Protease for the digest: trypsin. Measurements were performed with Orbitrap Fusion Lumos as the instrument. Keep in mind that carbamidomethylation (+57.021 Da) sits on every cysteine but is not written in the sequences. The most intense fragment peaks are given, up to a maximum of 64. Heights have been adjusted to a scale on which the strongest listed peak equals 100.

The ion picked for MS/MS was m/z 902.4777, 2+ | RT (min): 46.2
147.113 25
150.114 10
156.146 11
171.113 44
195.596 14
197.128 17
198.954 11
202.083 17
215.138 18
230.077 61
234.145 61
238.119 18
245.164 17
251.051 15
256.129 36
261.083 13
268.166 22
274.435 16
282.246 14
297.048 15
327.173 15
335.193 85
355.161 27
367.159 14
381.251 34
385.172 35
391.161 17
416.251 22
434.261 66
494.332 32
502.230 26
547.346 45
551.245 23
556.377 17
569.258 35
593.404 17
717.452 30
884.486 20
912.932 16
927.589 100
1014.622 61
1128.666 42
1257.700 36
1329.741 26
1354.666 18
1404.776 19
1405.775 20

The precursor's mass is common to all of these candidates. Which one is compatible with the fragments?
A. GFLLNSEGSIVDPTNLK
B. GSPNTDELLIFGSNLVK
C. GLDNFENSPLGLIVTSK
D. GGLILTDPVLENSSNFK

C: GLDNFENSPLGLIVTSK. Counting the matched b and y ions gives 1 for A, 1 for B, 12 for C and 1 for D.

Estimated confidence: confident, 99%
Ion assignments: 147.113 y1, 171.113 b2, 202.083 int. NS, 230.077 int. DN, 234.145 y2, 268.166 int. PLG, 335.193 y3, 381.251 int. PLGL, 391.161 int. NFE, 416.251 y4-H2O, 434.261 y4, 494.332 int. PLGLI, 547.346 y5, 593.404 int. PLGLIV, 717.452 y7, 927.589 y9, 1014.622 y10, 1128.666 y11, 1257.700 y12, 1404.776 y13, 1405.775 y13 M+1